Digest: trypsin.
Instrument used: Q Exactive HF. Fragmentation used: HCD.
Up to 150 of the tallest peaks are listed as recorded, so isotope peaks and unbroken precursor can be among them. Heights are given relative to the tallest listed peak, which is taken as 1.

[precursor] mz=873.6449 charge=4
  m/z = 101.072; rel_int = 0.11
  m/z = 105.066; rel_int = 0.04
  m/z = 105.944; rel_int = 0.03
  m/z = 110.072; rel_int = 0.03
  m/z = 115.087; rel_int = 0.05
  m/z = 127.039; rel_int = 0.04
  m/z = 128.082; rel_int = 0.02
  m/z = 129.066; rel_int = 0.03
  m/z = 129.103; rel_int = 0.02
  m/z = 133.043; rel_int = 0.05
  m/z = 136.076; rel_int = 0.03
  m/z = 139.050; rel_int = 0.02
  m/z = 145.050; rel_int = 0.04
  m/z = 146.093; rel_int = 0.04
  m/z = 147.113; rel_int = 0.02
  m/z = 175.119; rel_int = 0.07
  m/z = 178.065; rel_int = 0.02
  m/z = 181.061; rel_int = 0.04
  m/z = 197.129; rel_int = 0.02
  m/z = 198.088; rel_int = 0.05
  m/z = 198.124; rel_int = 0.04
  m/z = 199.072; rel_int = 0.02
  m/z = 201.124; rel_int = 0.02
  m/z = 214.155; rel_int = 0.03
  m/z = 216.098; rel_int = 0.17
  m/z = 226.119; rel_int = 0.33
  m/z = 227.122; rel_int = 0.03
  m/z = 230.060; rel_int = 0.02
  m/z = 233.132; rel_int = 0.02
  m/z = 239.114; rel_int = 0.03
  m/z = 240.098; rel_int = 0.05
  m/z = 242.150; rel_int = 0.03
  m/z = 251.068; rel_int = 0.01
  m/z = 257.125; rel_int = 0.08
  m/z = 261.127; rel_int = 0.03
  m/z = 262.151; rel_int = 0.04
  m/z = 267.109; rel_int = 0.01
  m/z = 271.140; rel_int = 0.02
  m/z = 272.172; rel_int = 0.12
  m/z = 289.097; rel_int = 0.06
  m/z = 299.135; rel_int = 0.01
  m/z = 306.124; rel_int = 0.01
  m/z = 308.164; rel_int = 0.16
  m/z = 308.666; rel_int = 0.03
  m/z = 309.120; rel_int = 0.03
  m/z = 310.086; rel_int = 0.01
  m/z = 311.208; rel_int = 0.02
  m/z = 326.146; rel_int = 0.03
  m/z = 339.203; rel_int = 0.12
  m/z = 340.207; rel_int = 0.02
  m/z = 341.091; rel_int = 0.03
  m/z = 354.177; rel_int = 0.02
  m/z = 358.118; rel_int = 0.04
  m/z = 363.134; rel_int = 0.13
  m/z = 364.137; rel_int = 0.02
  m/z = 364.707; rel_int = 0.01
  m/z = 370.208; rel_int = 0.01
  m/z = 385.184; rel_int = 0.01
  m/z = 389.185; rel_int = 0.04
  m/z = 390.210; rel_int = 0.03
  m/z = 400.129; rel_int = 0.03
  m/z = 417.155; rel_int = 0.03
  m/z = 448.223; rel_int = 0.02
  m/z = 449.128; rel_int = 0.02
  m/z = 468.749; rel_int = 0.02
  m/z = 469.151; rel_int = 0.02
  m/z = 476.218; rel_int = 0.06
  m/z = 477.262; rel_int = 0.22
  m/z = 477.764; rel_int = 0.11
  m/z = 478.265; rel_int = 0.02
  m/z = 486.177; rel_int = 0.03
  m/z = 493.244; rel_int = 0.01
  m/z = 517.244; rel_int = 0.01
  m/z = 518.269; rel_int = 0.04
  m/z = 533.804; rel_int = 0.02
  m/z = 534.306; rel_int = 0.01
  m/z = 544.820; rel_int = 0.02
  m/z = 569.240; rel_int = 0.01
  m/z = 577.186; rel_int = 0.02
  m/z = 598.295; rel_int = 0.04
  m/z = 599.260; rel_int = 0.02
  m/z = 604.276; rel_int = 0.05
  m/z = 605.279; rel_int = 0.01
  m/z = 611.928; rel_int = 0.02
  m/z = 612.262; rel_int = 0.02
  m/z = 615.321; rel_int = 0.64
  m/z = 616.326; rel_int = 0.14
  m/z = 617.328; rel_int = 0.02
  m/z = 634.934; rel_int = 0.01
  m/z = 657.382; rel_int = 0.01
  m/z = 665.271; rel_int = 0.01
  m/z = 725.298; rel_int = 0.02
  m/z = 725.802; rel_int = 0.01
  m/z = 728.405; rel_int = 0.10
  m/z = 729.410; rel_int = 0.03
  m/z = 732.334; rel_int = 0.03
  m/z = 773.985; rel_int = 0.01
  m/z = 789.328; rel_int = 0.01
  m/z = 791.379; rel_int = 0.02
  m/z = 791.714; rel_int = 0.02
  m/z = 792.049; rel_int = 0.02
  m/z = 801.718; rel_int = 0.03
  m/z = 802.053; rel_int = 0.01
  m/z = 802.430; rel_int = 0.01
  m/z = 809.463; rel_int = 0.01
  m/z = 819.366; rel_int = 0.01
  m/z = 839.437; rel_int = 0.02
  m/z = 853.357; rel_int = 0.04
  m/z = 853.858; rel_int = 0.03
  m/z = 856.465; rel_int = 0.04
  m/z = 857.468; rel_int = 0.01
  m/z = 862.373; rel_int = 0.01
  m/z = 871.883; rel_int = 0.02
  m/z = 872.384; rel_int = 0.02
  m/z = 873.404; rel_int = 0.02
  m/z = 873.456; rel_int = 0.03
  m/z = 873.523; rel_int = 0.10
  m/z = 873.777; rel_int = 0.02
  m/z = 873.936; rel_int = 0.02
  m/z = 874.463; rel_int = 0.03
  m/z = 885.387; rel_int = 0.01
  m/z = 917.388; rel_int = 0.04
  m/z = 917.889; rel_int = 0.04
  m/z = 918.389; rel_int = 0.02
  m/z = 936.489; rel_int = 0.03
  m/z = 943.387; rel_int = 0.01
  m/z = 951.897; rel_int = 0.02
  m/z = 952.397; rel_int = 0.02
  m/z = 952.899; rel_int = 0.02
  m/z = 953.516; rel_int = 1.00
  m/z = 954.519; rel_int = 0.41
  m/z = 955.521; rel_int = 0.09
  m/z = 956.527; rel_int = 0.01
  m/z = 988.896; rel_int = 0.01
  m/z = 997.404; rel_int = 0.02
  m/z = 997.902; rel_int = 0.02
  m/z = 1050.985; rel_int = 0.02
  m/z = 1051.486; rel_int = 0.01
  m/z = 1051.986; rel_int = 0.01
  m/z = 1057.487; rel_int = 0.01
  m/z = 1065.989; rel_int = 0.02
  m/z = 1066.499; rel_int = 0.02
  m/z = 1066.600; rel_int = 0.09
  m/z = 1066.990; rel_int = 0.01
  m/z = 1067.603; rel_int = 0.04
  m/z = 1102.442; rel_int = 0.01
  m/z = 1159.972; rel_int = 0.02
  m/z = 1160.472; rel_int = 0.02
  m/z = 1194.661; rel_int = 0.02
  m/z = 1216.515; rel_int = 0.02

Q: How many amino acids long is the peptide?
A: It contains 28 residues.

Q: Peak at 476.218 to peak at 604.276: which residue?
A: A residue mass of 128.059, that of glutamine (Q), matches the observed gap of 128.058.

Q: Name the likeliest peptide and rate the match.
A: SQM(+15.99)LQQSSC(+57.02)HMMQQQC(+57.02)C(+57.02)QQLPQIPQQSR
Match probability: 0.99
Close rivals: none

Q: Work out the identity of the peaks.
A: 175.119 = y1 | 262.151 = y2 | 390.210 = y3 | 518.269 = y4 | 615.321 = y5 | 308.164 = y5++ | 728.405 = y6 | 364.707 = y6++ | 856.465 = y7 | 953.516 = y8 | 477.262 = y8++ | 1066.600 = y9 | 533.804 = y9++ | 1194.661 = y10 | 216.098 = b2 | 363.134 = b3 | 476.218 = b4 | 604.276 = b5 | 732.334 = b6 | 819.366 = b7 | 598.295 = y5-NH3 | 839.437 = y7-NH3 | 936.489 = y8-NH3 | 468.749 = y8-NH3++ | 198.088 = b2-H2O | 199.072 = b2-NH3 | 299.135 = b3-CH4SO | 448.223 = a4 | 198.124 = int PQ-CO | 214.155 = int LQ-CO | 226.119 = int PQ | 233.132 = int M(+15.99)L-CO | 242.150 = int LQ | 257.125 = int QQ | 261.127 = int M(+15.99)L | 289.097 = int QC(+57.02) | 339.203 = int QLP | 354.177 = int PQQ | 370.208 = int LQQ | 385.184 = int QQQ | 389.185 = int QM(+15.99)L | 417.155 = int QQC(+57.02) | 449.128 = int QC(+57.02)C(+57.02) | 517.244 = int QM(+15.99)LQ | 577.186 = int QQC(+57.02)C(+57.02) | 101.072 = imm(Q) | 110.072 = imm(H) | 133.043 = imm(C(cam)) | 227.122 = int PQ M+1 | 308.666 = y5++ M+1 | 340.207 = int QLP M+1 | 364.137 = b3 M+1 | 477.764 = y8++ M+1 | 478.265 = y8++ M+2 | 534.306 = y9++ M+1 | 605.279 = b5 M+1 | 616.326 = y5 M+1 | 617.328 = y5 M+2 | 729.410 = y6 M+1 | 857.468 = y7 M+1 | 954.519 = y8 M+1 | 955.521 = y8 M+2 | 956.527 = y8 M+3 | 1067.603 = y9 M+1

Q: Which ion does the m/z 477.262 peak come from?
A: The annotation at m/z 477.262 is y8++, which stands for the last 8 residues (PQIPQQSR), charge 2+.

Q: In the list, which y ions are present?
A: y1, y2, y3, y4, y5, y6, y7, y8, y9 and y10.

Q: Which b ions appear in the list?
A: b2, b3, b4, b5, b6 and b7.

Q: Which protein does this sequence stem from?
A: LMW-s KS2 (KANS2, Q68AN2, Triticum aestivum), residues 206 to 233.